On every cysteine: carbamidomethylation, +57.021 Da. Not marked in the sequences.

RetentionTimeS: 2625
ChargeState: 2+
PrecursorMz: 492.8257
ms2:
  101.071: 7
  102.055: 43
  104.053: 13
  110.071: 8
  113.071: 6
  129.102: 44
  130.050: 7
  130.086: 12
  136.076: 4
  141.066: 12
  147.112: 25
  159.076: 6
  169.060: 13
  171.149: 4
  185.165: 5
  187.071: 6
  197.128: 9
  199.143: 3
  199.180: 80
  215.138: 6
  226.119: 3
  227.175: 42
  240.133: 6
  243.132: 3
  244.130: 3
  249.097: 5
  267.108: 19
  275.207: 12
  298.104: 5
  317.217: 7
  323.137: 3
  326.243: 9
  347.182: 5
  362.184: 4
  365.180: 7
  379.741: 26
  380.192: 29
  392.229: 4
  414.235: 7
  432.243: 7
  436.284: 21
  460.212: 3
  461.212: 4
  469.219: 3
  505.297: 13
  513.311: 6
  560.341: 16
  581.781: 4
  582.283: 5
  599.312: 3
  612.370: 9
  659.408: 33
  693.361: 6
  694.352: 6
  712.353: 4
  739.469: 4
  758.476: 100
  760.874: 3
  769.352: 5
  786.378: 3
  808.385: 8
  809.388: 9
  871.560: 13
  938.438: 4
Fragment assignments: y1 +K = 147.112, y3 +AV = 317.217, y4 +D = 432.243, y5 +K = 560.341, y6 +V = 659.408, y7 +V = 758.476, y7++ = 379.741, y8 +I = 871.560, y8++ = 436.284, b2 +II = 227.175, b3 +V = 326.243, b7 = 739.469, y1-H2O = 129.102, y1-NH3 = 130.086, y4-H2O = 414.235, a2 = 199.180, internal DA-CO = 159.076, internal VV-CO = 171.149, internal DA = 187.071, internal VV = 199.143, internal KD = 244.130
Best hit: IIVVKDAVK (99%)
Modifications: none
Formula: C46H85N11O12
Calculated mass: 983.6379 Da
Mass error: -1.1 ppm
Matched intensity: 58%
Backbone bonds with an ion: 8 of 8
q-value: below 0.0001
Measured neutral mass: 983.637 Da

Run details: The digest was prepared with trypsin. Peptides were fragmented with HCD and the spectra were recorded on Orbitrap Exploris 480.